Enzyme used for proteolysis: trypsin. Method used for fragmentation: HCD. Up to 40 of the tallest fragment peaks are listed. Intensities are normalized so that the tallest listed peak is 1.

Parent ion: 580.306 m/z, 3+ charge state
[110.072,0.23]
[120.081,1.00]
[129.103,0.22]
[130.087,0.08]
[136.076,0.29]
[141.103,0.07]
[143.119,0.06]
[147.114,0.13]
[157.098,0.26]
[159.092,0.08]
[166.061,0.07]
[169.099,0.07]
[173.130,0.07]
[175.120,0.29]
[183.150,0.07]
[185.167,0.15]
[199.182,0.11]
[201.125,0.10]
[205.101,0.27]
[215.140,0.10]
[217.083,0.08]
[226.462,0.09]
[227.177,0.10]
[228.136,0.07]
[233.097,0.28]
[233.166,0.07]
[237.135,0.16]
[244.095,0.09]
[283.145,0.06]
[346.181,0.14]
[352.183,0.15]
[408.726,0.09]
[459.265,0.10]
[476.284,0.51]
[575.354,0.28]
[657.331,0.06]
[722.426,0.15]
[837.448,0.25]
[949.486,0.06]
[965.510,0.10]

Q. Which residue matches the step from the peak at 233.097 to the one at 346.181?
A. The gap is 113.084, which matches leucine or isoleucine (L/I), residue mass 113.084.

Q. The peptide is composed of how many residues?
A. It has 15 residues.

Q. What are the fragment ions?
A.
ion	m/z
Imm-F	120.081
LS-CO internal	173.130
y1	175.120
IL-CO internal	199.182
LS internal	201.125
a2	205.101
TL internal	215.140
SE internal	217.083
IL internal	227.177
VQ internal	228.136
b2	233.097
QD internal	244.095
b3	346.181
b4	459.265
y4	476.284
y5	575.354
b6-H2O	657.331
y6	722.426
y7	837.448
y8	965.510

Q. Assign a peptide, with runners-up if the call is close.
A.
1. TMILSEVQDFVSTLR | 99%

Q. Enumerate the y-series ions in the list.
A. y1, y4, y5, y6, y7 and y8.

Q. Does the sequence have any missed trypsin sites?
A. No site was missed.